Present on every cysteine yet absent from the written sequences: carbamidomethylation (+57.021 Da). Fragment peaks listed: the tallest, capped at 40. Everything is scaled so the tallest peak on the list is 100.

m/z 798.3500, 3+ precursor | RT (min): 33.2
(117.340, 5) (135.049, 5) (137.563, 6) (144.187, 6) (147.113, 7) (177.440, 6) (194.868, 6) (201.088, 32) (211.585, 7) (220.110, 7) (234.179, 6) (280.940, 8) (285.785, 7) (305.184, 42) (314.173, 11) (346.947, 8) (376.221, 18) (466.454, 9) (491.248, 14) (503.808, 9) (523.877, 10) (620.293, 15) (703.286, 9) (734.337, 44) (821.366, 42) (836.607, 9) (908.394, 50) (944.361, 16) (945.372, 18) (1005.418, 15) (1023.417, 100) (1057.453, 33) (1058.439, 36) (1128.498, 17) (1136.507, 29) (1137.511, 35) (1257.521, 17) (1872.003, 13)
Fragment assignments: {"147.11": "y1 +K", "305.18": "y3 +GT", "376.22": "y4 +A", "491.25": "y5 +D", "620.29": "y6 +E", "734.34": "y7 +N", "821.37": "y8 +S", "908.39": "y9 +S", "1023.42": "y10 +D", "1136.51": "y11 +L", "944.36": "b9", "1057.45": "b10 +L", "1128.50": "b11 +A", "1257.52": "b12 +E", "1005.42": "y10-H2O", "201.09": "AE internal", "314.17": "LAE internal", "945.37": "b9 13C", "1137.51": "y11 13C"}
Best hit: ESHTESESGLAELDSSNEDAGTK
ID confidence: 99%
Mods: none; Formula: C94H149N27O46; Monoisotopic mass: 2392.0150 Da; Precursor mass error: +5.5 ppm; Matched intensity: 76%; Bond coverage: 13 of 22; Source protein: Protein phosphatase 1B (PPM1B, O75688); Order not fixed by the main ion series: E1-G9, G21-T22

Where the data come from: The sample was prepared from Homo sapiens. Tandem mass spectra were obtained by HCD.